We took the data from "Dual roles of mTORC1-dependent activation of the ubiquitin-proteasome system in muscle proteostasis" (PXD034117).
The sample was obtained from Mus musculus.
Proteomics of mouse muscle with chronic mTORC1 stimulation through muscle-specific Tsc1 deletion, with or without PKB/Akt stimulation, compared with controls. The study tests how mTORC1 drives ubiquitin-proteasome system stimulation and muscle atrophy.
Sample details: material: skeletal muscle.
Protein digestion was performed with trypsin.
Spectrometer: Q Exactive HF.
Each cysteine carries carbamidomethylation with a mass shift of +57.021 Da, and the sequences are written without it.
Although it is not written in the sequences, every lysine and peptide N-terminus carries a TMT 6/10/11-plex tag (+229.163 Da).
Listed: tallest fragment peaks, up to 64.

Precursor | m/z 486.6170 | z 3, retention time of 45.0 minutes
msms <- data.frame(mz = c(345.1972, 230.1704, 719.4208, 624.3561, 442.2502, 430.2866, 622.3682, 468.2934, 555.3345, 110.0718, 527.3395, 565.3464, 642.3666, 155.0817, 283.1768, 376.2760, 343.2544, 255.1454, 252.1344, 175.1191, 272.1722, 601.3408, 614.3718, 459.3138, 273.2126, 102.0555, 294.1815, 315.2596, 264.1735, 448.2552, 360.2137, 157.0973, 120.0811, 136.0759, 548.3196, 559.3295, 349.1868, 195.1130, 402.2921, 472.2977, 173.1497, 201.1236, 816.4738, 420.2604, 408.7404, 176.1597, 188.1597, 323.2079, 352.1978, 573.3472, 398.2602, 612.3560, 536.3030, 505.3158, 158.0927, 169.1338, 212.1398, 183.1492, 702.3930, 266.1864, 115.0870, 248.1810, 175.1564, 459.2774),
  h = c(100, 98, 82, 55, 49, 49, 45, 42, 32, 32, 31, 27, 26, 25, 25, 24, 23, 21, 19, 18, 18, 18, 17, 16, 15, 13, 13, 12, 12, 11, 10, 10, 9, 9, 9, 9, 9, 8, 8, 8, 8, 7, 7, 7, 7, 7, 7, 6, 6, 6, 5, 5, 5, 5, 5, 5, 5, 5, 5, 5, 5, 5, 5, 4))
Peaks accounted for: y1 +R 175.1191, y2 +P 272.1722, y4 +PV 468.2934, y5 +P 565.3464, y5 2+ 283.1768, y6 +G 622.3682, y7 +P 719.4208, y7 2+ 360.2137, y8 +P 816.4738, y8 2+ 408.7404, b1 +D 345.1972, b2 +P 442.2502, b3 +I 555.3345, b4 +S 642.3666, y1-NH3 158.0927, y2-NH3 255.1454, y5-NH3 548.3196, y7-NH3 702.3930, b4-H2O 624.3561, a3 527.3395, a4 614.3718, internal-PG 155.0817, internal-PP 195.1130, internal-IS 201.1236, internal-PPG 252.1344, internal-PPV 294.1815, internal-PPGP 349.1868, internal-PGPPV 448.2552, cleaved tag 230.1704
Peptide call: DPISPPGPPVPR
Est. probability: 0.99
Elemental formula: C64[13C]4H109N16[15N]O18
Calculated mass: 1456.8241 Da
Explained intensity: 69%
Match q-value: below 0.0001
Residues whose order the peaks leave open: P9-V10